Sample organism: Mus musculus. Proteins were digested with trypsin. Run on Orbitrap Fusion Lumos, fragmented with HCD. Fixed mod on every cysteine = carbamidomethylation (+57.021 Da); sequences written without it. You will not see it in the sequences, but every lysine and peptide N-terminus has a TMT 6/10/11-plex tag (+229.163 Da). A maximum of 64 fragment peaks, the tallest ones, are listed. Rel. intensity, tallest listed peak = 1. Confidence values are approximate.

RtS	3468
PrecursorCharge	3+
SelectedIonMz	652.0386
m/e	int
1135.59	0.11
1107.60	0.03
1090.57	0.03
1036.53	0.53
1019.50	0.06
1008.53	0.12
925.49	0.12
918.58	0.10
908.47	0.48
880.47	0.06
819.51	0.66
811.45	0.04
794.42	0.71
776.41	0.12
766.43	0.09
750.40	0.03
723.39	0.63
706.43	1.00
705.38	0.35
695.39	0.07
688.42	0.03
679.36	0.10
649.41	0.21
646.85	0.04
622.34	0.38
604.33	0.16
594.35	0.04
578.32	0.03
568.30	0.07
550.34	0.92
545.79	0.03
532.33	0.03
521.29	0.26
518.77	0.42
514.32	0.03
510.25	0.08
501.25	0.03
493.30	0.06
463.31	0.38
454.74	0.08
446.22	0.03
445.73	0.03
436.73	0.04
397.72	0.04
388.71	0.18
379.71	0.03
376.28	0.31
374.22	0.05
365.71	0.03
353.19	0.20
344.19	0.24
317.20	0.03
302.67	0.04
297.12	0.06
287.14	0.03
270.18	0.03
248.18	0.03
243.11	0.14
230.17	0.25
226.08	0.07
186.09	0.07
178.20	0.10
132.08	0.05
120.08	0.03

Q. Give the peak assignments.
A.
120.08 imm F
186.09 int(AN)
230.17 cleaved tag
243.11 int(NQ)
270.18 int(VLG)
287.14 int(TAN)
317.20 b1
374.22 b2
376.28 y1
463.31 y2
493.30 a3
521.29 b3
532.33 y3-H2O
550.34 y3
594.35 a4
604.33 b4-H2O
622.34 b4
649.41 y4
688.42 y5-H2O
695.39 a5
705.38 b5-H2O
706.43 y5
723.39 b5
766.43 a6
776.41 b6-H2O
794.42 b6
819.51 y6
880.47 a7
908.47 b7
918.58 y7
1008.53 a8
1019.50 b8-NH3
1036.53 b8
1107.60 a9
1135.59 b9

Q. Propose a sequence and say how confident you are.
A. SGFTTANQVLGVSSK
Probability: 99%

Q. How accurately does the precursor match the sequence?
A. Referenced to the computed m/z of 652.0385, the error is +0.1 ppm.

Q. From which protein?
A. Microsomal triglyceride transfer protein large subunit (Mttp, O08601), residues 199 to 213.